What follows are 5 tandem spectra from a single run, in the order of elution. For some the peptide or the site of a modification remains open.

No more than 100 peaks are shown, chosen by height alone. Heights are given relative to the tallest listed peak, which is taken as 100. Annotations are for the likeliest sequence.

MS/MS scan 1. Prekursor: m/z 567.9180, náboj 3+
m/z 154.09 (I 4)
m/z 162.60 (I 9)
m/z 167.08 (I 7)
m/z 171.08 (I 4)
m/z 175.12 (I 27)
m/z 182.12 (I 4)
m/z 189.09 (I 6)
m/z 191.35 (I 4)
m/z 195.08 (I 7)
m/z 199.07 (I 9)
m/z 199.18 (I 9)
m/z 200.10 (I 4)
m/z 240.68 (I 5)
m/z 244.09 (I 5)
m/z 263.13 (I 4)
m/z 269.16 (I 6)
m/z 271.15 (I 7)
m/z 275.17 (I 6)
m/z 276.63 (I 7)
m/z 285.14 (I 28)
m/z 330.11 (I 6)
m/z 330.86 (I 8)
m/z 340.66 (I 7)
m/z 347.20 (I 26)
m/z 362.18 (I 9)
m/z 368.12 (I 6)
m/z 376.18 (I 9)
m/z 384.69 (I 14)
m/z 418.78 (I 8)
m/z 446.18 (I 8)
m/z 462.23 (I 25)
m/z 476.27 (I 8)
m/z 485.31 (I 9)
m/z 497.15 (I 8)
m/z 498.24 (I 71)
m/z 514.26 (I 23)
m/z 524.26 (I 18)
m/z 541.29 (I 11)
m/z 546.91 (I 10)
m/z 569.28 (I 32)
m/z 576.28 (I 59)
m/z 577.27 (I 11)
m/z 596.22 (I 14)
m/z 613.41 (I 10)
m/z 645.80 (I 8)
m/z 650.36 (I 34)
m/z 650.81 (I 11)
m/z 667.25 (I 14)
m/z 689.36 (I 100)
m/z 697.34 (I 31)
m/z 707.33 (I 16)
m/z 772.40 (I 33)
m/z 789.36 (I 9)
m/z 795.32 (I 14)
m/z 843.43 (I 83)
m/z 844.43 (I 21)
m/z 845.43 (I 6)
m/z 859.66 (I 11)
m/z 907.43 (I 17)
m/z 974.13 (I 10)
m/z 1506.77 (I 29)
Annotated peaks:
- y1+, 175.12
- int. AQ, 200.10
- b6-H3PO4++, 285.14
- y3+, 347.20
- b8-H3PO4++, 384.69
- y4+, 462.23
- b5-H3PO4+, 498.24
- y5+, 576.28
- b5+, 596.22
- b6+, 667.25
- y6+, 689.36
- b7-H3PO4+, 697.34
- y7-CH4SO+, 772.40
- b7+, 795.32
- y8-CH4SO+, 843.43
- y8-CH4SO+ isotope, 844.43
- y8-CH4SO+ 2nd isotope, 845.43
- y8+, 907.43
Candidate sequences: {"RTGS[Phospho]NAQAM[Oxidation]LNDTAR": 0.55, "RT[Phospho]GSNAQAM[Oxidation]LNDTAR": 0.40}
Localization is not certain.
Protein match: FXYD domain-containing ion transport regulator (fxyd3, A0A6P6R0H7) | Location: 71-85

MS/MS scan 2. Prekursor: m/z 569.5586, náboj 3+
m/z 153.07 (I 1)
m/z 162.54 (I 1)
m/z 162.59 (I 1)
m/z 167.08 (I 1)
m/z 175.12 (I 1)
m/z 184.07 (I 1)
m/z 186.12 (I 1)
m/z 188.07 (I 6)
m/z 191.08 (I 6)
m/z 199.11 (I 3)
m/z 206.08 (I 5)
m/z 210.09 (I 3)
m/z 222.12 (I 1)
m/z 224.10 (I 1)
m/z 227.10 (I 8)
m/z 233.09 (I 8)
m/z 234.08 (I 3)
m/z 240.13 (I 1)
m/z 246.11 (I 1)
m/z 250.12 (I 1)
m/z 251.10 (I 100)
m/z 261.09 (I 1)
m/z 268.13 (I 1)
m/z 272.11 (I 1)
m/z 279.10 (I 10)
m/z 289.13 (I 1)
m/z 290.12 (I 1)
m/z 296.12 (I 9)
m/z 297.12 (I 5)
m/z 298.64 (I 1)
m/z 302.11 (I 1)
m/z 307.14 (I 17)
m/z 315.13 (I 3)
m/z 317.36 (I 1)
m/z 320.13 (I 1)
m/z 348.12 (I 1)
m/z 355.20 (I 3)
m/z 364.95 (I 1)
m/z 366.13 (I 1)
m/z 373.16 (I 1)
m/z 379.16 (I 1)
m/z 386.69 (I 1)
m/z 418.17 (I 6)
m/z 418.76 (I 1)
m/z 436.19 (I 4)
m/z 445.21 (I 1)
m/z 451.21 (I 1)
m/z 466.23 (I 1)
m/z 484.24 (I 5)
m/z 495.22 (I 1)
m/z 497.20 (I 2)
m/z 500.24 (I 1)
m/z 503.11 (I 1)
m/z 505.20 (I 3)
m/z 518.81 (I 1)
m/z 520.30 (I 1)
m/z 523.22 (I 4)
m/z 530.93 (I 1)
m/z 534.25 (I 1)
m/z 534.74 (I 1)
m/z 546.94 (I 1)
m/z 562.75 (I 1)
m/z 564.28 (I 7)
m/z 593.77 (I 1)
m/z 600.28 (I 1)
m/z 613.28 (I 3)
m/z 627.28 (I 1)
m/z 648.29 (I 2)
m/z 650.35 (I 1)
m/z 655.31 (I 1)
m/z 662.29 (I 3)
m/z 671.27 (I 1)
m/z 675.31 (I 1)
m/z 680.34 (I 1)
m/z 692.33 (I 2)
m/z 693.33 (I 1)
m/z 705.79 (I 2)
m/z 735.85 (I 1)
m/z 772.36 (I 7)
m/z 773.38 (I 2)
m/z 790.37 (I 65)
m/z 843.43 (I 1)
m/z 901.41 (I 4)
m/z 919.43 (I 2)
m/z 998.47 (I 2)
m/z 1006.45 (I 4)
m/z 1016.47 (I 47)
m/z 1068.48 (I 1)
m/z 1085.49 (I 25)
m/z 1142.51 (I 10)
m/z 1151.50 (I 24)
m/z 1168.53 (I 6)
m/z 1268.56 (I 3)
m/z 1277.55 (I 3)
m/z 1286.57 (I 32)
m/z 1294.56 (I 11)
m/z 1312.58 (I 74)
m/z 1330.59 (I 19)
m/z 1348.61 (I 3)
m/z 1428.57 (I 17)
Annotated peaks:
- int. PE-CO, 199.11
- int. PE, 227.10
- int. SGT, 246.11
- a2+, 251.10
- b2-H2O+, 261.09
- b2+, 279.10
- y2-H2O+, 289.13
- y2-NH3+, 290.12
- y2+, 307.14
- b3-H2O+, 348.12
- int. PEK, 355.20
- b3+, 366.13
- y6-H2O++, 386.69
- y3-H2O+, 418.17
- y3+, 436.19
- y7-H2O++, 451.21
- int. EPEK, 484.24
- y4+, 564.28
- y10-H3PO4++, 593.77
- y11++, 671.27
- y5-H2O+, 675.31
- y12-H2O++, 705.79
- y6-H2O+, 772.36
- y6+, 790.37
- y7-H2O+, 901.41
- y7+, 919.43
- y8-H2O+, 998.47
- y8+, 1016.47
- y9-H3PO4+, 1085.49
- y12-H3PO4+, 1330.59
- y12+, 1428.57
Candidate sequences: {"DYSGTS[Phospho]PEPEKEC[Carbamidomethyl]K": 0.95}
Bond coverage: 8 of 13

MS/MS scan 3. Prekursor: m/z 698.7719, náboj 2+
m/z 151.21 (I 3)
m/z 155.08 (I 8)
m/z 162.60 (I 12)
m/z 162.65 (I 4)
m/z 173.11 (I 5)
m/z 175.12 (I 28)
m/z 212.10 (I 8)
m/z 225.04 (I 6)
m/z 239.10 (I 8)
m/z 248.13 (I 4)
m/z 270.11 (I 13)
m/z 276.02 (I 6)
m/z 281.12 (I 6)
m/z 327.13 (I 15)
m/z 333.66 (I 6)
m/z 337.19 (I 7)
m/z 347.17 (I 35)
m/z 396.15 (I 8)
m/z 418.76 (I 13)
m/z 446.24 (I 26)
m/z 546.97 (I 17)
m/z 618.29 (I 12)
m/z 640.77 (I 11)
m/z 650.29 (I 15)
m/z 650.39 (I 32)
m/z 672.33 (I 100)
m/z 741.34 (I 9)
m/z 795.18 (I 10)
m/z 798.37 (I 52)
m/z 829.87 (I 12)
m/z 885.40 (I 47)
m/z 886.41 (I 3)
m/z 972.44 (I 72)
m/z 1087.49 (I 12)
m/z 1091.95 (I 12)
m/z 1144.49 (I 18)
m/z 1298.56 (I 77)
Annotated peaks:
- b2+, 155.08
- y1+, 175.12
- b3+, 212.10
- int. PGD, 270.11
- b4+, 327.13
- y3+, 347.17
- b5-H2O+, 396.15
- y4+, 446.24
- y6+, 672.33
- y7-H3PO4+, 741.34
- y8-H3PO4+, 798.37
- y9-H3PO4+, 885.40
- y9-H3PO4+ isotope, 886.41
- y10-H3PO4+, 972.44
- y12-H3PO4+, 1144.49
Candidate sequences: {"GPGDSSGS[Phospho]PEVGDR": 0.99}
Bond coverage: 7 of 13 | Protein match: Metadherin a isoform X1 (mtdha, A0A6P6RHW9) | Location: 220-233

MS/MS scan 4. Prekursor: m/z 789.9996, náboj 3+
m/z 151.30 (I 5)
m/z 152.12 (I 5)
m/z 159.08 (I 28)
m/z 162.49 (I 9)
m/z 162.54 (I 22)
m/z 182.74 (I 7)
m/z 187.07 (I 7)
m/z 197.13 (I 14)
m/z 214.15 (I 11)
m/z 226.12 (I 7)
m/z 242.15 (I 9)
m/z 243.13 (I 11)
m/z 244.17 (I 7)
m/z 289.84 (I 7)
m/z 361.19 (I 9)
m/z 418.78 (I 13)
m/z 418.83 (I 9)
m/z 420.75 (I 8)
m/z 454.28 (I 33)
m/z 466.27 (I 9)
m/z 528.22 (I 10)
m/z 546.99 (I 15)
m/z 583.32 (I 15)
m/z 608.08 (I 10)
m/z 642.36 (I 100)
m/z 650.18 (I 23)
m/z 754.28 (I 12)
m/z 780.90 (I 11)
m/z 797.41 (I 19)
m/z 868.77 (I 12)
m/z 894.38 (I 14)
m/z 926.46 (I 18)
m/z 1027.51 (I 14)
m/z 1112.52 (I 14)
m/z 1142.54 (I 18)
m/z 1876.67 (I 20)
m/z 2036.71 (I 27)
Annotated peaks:
- a2+, 214.15
- b2+, 242.15
- y4+, 454.28
- b4-H2O+, 466.27
- y5+, 583.32
- y7+, 797.41
- y8+, 926.46
- y9+, 1027.51
- y10+, 1142.54
Candidate sequences: {"QILEMS[Phospho]ADEEDTEDVEGHIK": 0.90}
Bond coverage: 7 of 19

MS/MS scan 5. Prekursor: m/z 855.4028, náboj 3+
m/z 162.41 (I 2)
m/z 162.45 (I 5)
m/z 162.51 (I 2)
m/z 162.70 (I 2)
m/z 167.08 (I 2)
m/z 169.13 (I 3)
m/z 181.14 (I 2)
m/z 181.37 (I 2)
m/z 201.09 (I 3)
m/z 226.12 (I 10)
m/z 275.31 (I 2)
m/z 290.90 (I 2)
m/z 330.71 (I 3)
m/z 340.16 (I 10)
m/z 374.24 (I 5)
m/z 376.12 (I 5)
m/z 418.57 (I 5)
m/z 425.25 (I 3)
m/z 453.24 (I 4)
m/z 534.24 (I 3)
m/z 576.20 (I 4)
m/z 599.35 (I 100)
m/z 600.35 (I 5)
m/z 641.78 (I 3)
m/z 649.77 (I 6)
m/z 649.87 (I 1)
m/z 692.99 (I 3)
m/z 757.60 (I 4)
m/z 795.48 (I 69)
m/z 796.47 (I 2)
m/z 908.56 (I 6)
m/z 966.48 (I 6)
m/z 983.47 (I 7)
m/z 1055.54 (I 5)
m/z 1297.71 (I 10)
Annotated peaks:
- int. AE, 201.09
- int. PQ, 226.12
- int. PQN, 340.16
- y3+, 374.24
- int. MED, 376.12
- int. PQNI, 453.24
- y5+, 599.35
- y5+ isotope, 600.35
- y7+, 795.48
- y7+ isotope, 796.47
- y8+, 908.56
- b10-H3PO4+, 983.47
Candidate sequences: {"EGNKS[Phospho]LDSGIAEMEDLPVPQNIK": 0.35, "EGNKSLDS[Phospho]GIAEMEDLPVPQNIK": 0.25}
Localization is not certain.

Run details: organism=Carassius carassius. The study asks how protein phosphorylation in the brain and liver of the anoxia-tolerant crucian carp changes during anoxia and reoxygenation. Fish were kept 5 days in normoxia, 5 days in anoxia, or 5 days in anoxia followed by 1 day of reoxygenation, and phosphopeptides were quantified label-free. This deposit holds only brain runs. Experimental condition: material: brain; extract: phosphopeptides (TiO2 enrichment). The proteins were cleaved with trypsin. MS used: Q Exactive.